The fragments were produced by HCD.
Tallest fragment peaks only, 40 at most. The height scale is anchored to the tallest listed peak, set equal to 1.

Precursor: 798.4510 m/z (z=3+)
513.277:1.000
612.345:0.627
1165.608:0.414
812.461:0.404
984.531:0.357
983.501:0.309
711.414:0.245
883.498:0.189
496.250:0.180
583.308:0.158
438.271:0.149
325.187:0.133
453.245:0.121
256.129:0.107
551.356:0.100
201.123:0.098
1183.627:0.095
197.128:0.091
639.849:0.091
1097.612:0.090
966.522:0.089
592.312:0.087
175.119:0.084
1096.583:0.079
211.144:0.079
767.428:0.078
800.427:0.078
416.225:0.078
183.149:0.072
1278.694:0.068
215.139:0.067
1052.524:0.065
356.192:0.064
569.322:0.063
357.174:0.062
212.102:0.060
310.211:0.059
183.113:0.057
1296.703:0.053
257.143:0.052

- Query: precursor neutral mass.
  Result 2392.331 Da; calc: (m/z − 1.00728) × 3.

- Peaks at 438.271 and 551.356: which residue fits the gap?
  It works out to 113.085, which fits leucine or isoleucine (L/I) (residue mass 113.084).

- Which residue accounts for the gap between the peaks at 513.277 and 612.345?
  Gap: 99.068 | Match: valine (V) | Residue mass: 99.068

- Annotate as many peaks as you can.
  175.119 = y1 | 183.113 = int IS-H2O | 183.149 = a2 | 197.128 = int VP | 201.123 = int IS | 211.144 = b2 | 215.139 = int LT | 257.143 = y5++ | 325.187 = int PIN | 416.225 = y4 | 438.271 = b4 | 496.250 = y5-NH3 | 513.277 = y5 | 551.356 = b5 | 612.345 = y6 | 711.414 = y7 | 767.428 = b7 | 812.461 = y8 | 883.498 = y9 | 983.501 = b9 | 1096.583 = b10 | 1165.608 = b11-H2O | 1183.627 = b11 | 1278.694 = b12-H2O | 1296.703 = b12

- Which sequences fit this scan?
  IPINISETDLSLLTATVVPPSGR
P(correct): 0.98

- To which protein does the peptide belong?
  Filamin-A (FLNA, P21333), residues 1971 to 1993.

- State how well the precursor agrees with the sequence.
  Theoretical m/z 798.4477; mass error +4.1 ppm.

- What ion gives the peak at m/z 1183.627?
  The ion b11 accounts for m/z 1183.627: the first 11 residues (IPINISETDLS), charge 1+.